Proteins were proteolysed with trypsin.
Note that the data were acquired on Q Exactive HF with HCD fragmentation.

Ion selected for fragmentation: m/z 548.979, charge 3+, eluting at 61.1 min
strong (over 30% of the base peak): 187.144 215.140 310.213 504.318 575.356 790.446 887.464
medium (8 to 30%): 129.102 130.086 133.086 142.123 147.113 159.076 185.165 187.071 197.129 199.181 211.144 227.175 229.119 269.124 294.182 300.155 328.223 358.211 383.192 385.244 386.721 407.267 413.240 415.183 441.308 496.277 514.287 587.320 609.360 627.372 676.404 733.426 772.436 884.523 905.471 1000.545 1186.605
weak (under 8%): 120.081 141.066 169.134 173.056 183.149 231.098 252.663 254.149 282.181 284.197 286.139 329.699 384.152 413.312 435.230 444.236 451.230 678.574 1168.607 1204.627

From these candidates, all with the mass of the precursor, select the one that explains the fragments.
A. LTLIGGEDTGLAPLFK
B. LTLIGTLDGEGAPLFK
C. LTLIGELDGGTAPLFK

Choice C (LTLIGELDGGTAPLFK).

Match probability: 99%
Ion assignments:
- 147.113: y1
- 294.182: y2
- 407.267: y3
- 504.318: y4
- 252.663: y4^2
- 575.356: y5
- 676.404: y6
- 733.426: y7
- 790.446: y8
- 905.471: y9
- 1204.627: y12
- 215.140: b2
- 328.223: b3
- 441.308: b4
- 627.372: b6
- 129.102: y1-H2O
- 130.086: y1-NH3
- 329.699: y6-H2O^2
- 358.211: y7-H2O^2
- 772.436: y8-H2O
- 386.721: y8-H2O^2
- 887.464: y9-H2O
- 444.236: y9-H2O^2
- 1000.545: y10-H2O
- 1186.605: y12-H2O
- 197.129: b2-H2O
- 310.213: b3-H2O
- 609.360: b6-H2O
- 187.144: a2
- 413.312: a4
- 141.066: internal-GT-H2O
- 159.076: internal-GT
- 173.056: internal-DG
- 183.149: internal-PL-CO
- 187.071: internal-GE
- 199.181: internal-LI-CO
- 211.144: internal-PL
- 227.175: internal-LI
- 229.119: internal-LD
- 282.181: internal-APL
- 284.197: internal-LIG
- 286.139: internal-LDG
- 300.155: internal-IGE
- 385.244: internal-TLIG
- 413.240: internal-LIGE
- 415.183: internal-GELD
- 120.081: imm(F)